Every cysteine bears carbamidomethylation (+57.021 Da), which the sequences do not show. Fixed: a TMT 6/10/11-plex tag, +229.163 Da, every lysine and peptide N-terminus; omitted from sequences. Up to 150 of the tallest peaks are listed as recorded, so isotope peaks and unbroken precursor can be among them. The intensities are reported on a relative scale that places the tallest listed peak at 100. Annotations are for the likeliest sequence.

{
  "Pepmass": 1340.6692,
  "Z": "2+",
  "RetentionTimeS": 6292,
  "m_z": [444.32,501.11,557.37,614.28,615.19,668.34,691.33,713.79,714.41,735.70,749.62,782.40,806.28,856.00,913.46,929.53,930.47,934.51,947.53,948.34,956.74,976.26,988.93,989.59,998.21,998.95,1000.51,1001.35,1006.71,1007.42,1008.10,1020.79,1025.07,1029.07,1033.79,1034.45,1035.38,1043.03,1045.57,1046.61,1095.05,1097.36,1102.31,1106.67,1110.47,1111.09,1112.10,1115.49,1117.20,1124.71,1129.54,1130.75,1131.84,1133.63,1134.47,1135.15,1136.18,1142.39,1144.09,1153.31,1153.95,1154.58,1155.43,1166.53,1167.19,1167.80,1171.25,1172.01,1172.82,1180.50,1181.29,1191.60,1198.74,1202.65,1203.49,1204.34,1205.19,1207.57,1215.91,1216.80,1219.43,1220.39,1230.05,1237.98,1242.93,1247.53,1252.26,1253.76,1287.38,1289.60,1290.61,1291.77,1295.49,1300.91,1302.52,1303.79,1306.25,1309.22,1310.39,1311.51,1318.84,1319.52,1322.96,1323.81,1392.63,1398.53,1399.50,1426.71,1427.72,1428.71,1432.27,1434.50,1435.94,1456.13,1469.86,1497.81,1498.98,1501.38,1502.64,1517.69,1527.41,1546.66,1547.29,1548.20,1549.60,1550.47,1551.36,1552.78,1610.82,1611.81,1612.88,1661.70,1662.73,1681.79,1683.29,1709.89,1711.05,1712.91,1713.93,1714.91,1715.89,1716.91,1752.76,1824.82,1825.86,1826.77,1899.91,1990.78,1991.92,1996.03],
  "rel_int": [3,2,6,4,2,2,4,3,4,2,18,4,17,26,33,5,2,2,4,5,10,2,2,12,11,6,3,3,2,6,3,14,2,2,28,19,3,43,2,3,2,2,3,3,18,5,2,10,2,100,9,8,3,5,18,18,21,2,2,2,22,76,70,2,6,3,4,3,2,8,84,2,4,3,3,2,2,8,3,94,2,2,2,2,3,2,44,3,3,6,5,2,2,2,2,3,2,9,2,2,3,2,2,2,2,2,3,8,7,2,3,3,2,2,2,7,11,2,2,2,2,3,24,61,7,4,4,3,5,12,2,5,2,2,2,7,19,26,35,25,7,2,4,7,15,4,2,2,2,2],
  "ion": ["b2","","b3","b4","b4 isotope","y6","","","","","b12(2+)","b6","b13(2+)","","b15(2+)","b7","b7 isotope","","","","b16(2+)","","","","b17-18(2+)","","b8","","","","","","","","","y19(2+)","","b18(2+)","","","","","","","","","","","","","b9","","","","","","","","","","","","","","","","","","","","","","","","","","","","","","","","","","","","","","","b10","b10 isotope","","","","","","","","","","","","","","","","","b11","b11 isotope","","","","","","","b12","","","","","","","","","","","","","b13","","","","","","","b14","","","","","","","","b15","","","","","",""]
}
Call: TLLGPAFAECHALVDSTAYLAAC (0.99)
Modified residues: only the fixed ones
Molecular formula: C116[13C]4H187N28[15N]O36S2
Mass error: -0.0 ppm
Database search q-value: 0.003
Source protein: Mucin-5B (MUC5B, Q9HC84)
Position in protein: 265-287
Taxon: Homo sapiens
Observed mass: 2679.324 Da

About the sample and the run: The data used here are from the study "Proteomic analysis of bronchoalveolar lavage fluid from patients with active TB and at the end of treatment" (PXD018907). Taxon: Homo sapiens. Recorded for this sample: material: bronchoalveolar lavage fluid supernatant; mixed groups: active TB pretreatment and end of treatment in one TMT set; extract: albumin and IgG depleted, C18 StageTip fractionated peptides; fraction: fraction 6. The peptides result from digestion with trypsin. Instrument and fragmentation method: Orbitrap Fusion Lumos, CID. Low-resolution MS/MS; allow 0.5 m/z on fragment masses.